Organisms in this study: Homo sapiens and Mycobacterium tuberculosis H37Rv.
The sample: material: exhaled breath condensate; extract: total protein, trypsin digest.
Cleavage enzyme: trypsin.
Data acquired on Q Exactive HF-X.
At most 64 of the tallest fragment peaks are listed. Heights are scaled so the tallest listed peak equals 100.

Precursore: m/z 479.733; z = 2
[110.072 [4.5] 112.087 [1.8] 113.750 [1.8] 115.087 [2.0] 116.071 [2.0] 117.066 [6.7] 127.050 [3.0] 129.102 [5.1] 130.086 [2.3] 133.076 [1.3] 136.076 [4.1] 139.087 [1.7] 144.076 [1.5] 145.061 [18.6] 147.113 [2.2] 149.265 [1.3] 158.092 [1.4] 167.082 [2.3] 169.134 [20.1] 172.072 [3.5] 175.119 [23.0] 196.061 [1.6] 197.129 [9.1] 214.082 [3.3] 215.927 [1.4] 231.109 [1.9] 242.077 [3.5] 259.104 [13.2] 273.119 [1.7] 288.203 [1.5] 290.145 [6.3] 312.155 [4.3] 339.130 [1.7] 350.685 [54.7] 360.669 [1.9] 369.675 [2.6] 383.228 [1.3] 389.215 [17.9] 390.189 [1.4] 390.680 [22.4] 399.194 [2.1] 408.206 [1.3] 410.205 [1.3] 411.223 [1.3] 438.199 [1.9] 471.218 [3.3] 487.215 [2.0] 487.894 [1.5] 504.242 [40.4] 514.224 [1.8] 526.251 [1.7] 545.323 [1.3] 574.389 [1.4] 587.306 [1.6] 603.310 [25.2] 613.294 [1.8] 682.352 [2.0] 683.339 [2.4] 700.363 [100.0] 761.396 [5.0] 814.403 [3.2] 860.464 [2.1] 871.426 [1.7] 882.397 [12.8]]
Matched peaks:
175.119,y1 +R
290.145,y2 +D
389.215,y3 +V
504.242,y4 +D
603.310,y5 +V
700.363,y6 +P
350.685,y6²⁺
814.403,y7 +N
871.426,y8 +G
145.061,b2 +SG
259.104,b3 +N
158.092,y1-NH3
273.119,y2-NH3
487.215,y4-NH3
682.352,y6-H2O
683.339,y6-NH3
399.194,y7-NH3²⁺
127.050,b2-H2O
242.077,b3-NH3
339.130,b4-NH3
438.199,b5-NH3
117.066,a2
231.109,a3
471.218,parent-NH3²⁺
144.076,int GN-CO
169.134,int PV-CO
172.072,int GN
197.129,int PV
312.155,int PVD
411.223,int PVDV
526.251,int PVDVD
112.087,imm(R-NH3)
Proposed peptides:
* SGNPVDVDR | confident
Modified residues: none; Molecular formula: C38H63N13O16; Monoisotopic mass: 957.4516 Da; Share of listed intensity explained: 79%; Bond coverage: 8 of 8; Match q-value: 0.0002; Observed mass: 957.451 Da; Stretches of unproven order: none